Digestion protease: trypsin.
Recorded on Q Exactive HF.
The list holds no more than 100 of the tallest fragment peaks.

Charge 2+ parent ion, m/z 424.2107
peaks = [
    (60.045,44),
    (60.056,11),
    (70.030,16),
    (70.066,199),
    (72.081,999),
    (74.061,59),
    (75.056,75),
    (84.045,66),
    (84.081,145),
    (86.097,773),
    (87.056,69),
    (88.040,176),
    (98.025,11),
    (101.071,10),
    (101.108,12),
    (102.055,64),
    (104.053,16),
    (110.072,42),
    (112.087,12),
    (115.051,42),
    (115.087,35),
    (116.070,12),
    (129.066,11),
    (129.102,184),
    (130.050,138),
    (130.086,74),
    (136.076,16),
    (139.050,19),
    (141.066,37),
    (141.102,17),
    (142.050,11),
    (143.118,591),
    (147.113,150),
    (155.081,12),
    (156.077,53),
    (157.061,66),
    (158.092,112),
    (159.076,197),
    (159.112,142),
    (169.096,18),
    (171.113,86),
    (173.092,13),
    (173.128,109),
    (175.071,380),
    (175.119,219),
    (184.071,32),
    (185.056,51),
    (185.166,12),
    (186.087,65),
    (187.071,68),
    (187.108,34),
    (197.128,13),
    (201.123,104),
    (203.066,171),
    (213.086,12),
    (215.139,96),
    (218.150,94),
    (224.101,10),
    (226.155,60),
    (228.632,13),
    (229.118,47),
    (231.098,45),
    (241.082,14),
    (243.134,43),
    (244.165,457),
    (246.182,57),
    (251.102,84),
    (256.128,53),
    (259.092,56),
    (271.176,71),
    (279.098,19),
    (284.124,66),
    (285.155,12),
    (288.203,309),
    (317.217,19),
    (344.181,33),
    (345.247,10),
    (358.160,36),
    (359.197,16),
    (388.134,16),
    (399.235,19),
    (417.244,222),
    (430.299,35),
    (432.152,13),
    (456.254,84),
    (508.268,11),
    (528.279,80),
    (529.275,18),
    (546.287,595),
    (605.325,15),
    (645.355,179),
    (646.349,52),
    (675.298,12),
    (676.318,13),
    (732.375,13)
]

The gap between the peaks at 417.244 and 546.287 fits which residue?
The interval measures 129.043 and matches glutamate (E), residue mass 129.043.

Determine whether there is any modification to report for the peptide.
No, none.

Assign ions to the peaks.
175.119 -> y1 +R | 288.203 -> y2 +L | 417.244 -> y3 +E | 546.287 -> y4 +E | 645.355 -> y5 +V | 203.066 -> b2 +DS | 158.092 -> y1-NH3 | 271.176 -> y2-NH3 | 399.235 -> y3-H2O | 528.279 -> y4-H2O | 185.056 -> b2-H2O | 284.124 -> b3-H2O | 88.040 -> a1 | 175.071 -> a2 | 159.112 -> int. SV-CO | 169.096 -> int. SV-H2O | 187.108 -> int. SV | 201.123 -> int. VE-CO | 215.139 -> int. EL-CO | 229.118 -> int. VE | 231.098 -> int. EE-CO | 241.082 -> int. EE-H2O | 243.134 -> int. EL | 259.092 -> int. EE | 358.160 -> int. VEE | 60.045 -> immonium S | 72.081 -> immonium V | 84.045 -> immonium E-H2O | 86.097 -> immonium L/I | 102.055 -> immonium E | 112.087 -> immonium R-NH3

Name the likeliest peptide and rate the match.
DSVEELR
Confidence: confident

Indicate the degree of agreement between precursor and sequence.
The m/z should be 424.2114 in theory, so the error is -1.7 ppm.

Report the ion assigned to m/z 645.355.
The ion observed at m/z 645.355 is y5. It represents the last 5 residues (VEELR), charge 1+.

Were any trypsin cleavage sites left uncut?
No.

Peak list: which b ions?
b2.